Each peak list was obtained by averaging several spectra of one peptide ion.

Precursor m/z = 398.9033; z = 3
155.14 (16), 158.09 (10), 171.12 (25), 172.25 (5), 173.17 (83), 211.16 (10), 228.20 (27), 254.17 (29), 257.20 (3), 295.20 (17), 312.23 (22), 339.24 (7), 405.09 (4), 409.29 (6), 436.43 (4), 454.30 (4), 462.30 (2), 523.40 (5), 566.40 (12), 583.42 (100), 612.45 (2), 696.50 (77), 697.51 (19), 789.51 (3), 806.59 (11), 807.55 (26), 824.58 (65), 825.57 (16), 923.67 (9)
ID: VATVQLLSAHR (very strong, 99%)
Modified residues: none
Elemental formula: C52H91N17O15
Matched intensity: 70%
Bonds covered: 6 of 10
Stretches of unproven order: V1-A2, L7-A9, H10-R11
Peaks accounted for:
ion	m/z
y5	583.42
y6	696.50
y7	824.58
b3-H2O	254.17
y7-NH3	807.55
b2	171.12
y2	312.23
y6 iso1	697.51
y2-NH3	295.20
y7 iso1	825.57
y5-NH3	566.40
y1-NH3	158.09
y8	923.67
y8^2	462.30
b6	612.45

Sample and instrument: Biological source: Zea mays. Fragment ions were generated by HCD. MS2 resolution: low (0.5 m/z tolerance).